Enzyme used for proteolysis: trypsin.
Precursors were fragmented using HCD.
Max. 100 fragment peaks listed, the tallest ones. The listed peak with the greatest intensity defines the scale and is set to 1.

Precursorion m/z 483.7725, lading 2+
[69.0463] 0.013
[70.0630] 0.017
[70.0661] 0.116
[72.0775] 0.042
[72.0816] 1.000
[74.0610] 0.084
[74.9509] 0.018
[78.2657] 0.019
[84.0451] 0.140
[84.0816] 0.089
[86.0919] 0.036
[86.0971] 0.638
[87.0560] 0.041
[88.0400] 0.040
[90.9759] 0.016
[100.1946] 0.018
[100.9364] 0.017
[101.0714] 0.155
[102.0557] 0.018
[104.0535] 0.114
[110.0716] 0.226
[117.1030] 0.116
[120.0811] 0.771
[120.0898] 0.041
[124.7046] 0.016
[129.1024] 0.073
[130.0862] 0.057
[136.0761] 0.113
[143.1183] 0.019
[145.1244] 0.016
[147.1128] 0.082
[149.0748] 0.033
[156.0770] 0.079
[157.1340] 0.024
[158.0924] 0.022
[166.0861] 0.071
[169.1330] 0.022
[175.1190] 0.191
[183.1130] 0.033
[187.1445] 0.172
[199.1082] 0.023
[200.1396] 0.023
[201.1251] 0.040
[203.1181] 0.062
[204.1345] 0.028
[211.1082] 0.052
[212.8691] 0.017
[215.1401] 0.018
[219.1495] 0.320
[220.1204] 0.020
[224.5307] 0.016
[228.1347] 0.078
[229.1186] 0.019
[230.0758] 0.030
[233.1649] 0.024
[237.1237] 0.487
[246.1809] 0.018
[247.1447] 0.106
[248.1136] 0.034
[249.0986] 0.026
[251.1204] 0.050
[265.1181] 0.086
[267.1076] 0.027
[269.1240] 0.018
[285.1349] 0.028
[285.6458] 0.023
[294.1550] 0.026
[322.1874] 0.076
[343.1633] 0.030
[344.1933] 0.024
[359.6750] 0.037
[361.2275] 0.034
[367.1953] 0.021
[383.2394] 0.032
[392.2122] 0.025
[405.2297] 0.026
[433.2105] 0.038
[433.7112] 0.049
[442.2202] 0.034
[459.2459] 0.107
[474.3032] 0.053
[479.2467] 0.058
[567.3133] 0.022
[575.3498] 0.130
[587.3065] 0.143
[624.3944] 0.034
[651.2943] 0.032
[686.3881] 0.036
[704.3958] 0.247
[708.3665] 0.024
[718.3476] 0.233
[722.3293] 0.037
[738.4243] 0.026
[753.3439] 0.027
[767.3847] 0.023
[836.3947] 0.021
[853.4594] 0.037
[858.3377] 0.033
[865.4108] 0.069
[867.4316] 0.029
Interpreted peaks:
m/z 147.1128: y1 +K
m/z 246.1809: y2 +V
m/z 383.2394: y3 +H
m/z 624.3944: y5 +LQ
m/z 738.4243: y6 +N
m/z 853.4594: y7 +D
m/z 229.1186: b2 +LD
m/z 343.1633: b3 +N
m/z 129.1024: y1-H2O
m/z 130.0862: y1-NH3
m/z 211.1082: b2-H2O
m/z 201.1251: a2
m/z 72.0816: imm. V
m/z 84.0451: imm. Q-NH3
m/z 84.0816: imm. K-NH3
m/z 86.0971: imm. L/I
m/z 87.0560: imm. N
m/z 88.0400: imm. D
m/z 101.0714: imm. Q
m/z 110.0716: imm. H
Shortlist:
1) LDNLQHVK (0.50)